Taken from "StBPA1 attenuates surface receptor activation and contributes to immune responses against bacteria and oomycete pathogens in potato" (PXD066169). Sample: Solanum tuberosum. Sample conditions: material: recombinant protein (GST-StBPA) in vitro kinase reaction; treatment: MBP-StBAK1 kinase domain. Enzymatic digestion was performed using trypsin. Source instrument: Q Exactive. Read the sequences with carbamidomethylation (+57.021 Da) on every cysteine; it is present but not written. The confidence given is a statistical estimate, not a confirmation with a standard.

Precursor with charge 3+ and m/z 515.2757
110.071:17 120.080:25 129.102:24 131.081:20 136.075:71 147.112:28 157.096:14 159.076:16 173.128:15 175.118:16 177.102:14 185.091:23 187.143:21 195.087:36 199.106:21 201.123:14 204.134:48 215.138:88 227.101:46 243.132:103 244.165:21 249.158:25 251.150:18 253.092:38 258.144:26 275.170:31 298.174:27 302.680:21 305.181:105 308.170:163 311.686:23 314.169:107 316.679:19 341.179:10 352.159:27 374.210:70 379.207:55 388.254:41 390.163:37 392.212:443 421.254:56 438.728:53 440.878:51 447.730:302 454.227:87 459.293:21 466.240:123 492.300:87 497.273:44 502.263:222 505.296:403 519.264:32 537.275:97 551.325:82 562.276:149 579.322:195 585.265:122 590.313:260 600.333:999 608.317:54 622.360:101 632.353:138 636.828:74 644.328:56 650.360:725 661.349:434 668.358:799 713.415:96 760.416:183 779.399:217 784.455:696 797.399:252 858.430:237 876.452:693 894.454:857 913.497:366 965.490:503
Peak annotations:
110.071: imm. H
129.102: y1-H2O+
131.081: a2+
136.075: imm. Y
147.112: y1+
159.076: b2+
173.128: int LS-CO
187.143: int TI-CO
195.087: int GH
199.106: int PE-CO
201.123: int LS
204.134: y2+
215.138: int TI
227.101: int PE
244.165: a3+
251.150: int HI
305.181: y3+
308.170: int IGH
316.679: b7-H2O++
374.210: b8++
379.207: int GHIA
390.163: int PEY
392.212: y4+
421.254: int IGHI
438.728: b9++
447.730: y8++
466.240: b5+
505.296: y5+
551.325: a6+
579.322: b6+
608.317: y11++
622.360: a7+
632.353: b7-H2O+
636.828: y12++
650.360: b7+
668.358: y6+
797.399: y7+
876.452: b9+
894.454: y8+
965.490: y9+
First choice: GTIGHIAPEYLSTGK
Conf.: 0.99
Close rivals: none
Elemental formula: C69H110N18O22
Neutral mass: 1542.805 Da